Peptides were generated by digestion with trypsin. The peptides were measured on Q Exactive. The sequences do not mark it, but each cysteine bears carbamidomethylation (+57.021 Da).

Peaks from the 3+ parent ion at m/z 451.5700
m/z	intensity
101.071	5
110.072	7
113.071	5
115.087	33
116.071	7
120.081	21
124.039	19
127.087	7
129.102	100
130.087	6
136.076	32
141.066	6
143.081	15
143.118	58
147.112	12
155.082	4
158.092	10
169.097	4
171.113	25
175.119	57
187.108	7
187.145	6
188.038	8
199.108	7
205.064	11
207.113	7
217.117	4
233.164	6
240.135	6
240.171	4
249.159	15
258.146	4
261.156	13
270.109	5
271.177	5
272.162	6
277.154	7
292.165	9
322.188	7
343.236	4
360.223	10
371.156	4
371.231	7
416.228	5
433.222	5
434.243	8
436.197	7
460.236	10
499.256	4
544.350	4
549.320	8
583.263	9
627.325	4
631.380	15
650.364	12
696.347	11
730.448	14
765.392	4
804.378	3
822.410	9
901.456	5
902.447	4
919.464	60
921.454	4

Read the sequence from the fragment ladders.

The neutral mass is 1351.688 Da for the 3+ precursor at m/z 451.5700.

Beginning at water plus a proton (19.018), read the y ions from the C-terminus:
y1 175.119: +156.101 = R
y2 322.188: +147.069 = F
y4 549.320: +227.132 = maybe A + R, or L/I + N, or Q + V; order not shown
y5 650.364: +101.044 = T
y6 765.392: +115.028 = D
y7 822.410: +57.018 = G
y8 919.464: +97.054 = P
End of the y ladder to MH+: 433.23 = a gap (residues unknown)

b ladder, starting at 1.007 for a proton, read from the N-terminus:
b2 143.081: +142.074 = possibly A + A
b4 434.243: +291.162 = maybe K + Y; order not shown
b ion 804.378: +370.135 = a gap (residues unknown)

Putting the steps together: [142.074 Da][291.162 Da]PGDT[227.132 Da]FR. This is not a full sequence.

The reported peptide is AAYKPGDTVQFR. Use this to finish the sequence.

AA weighs 142.074, for the gap of 142.074.
YK weighs 291.158, for the gap of 291.162.
VQ weighs 227.127, for the gap of 227.132.
Whole peptide: calculated 1351.688 Da, measured 1351.688.

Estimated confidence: 99%
Peak identities: 175.119 [y1 +R]; 322.188 [y2 +F]; 549.320 [y4 +VQ]; 650.364 [y5 +T]; 765.392 [y6 +D]; 822.410 [y7 +G]; 919.464 [y8 +P]; 460.236 [y8^2+]; 143.081 [b2 +AA]; 434.243 [b4 +YK]; 804.378 [b8]; 158.092 [y1-NH3]; 433.222 [y3-NH3]; 217.117 [y3-NH3^2+]; 901.456 [y8-H2O]; 902.447 [y8-NH3]; 416.228 [b4-H2O]; 115.087 [a2]; 270.109 [internal PGD]; 371.156 [internal PGDT]; 101.071 [Q immonium]; 120.081 [F immonium]; 136.076 [Y immonium]